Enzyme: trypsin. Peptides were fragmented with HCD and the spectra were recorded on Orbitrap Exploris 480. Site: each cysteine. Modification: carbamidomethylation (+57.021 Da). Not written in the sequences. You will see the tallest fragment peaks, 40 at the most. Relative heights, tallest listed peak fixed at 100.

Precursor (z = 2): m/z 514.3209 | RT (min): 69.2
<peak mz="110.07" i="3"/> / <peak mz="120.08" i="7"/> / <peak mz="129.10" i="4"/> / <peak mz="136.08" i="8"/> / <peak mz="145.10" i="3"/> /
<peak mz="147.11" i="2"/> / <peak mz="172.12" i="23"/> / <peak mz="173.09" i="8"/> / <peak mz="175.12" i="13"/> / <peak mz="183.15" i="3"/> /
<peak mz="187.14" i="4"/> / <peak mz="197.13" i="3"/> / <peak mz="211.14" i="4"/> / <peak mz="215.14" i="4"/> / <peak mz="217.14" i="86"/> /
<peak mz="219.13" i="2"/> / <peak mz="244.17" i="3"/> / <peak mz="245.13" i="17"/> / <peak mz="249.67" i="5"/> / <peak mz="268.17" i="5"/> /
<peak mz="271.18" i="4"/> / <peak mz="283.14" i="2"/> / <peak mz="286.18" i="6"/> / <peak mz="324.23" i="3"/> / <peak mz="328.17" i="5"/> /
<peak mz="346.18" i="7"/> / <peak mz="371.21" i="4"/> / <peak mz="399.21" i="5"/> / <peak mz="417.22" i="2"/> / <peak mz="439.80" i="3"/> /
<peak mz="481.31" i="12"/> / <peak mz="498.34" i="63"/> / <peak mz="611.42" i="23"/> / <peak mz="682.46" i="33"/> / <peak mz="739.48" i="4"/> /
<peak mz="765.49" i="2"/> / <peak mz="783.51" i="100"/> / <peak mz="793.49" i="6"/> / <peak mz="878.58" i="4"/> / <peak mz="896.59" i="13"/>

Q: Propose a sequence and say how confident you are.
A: MLTALPLLR
Certainty: near certain

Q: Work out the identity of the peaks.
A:
y7	783.51
a2	217.14
y4	498.34
y6	682.46
y5	611.42
b2	245.13
y8	896.59
y1	175.12
y4-NH3	481.31
int. TA	173.09
b3	346.18
int. LTA	286.18
int. LTA-H2O	268.17
b3-H2O	328.17
b4-H2O	399.21
y4²⁺	249.67
y8-H2O	878.58
int. LP	211.14
y2-NH3	271.18
int. LT-CO	187.14
int. LT	215.14
int. TA-CO	145.10
int. LPL	324.23
int. LP-CO	183.15
int. LT-H2O	197.13
y8-H2O²⁺	439.80
b4	417.22
y7-H2O	765.49

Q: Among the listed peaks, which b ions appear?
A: b2, b3 and b4.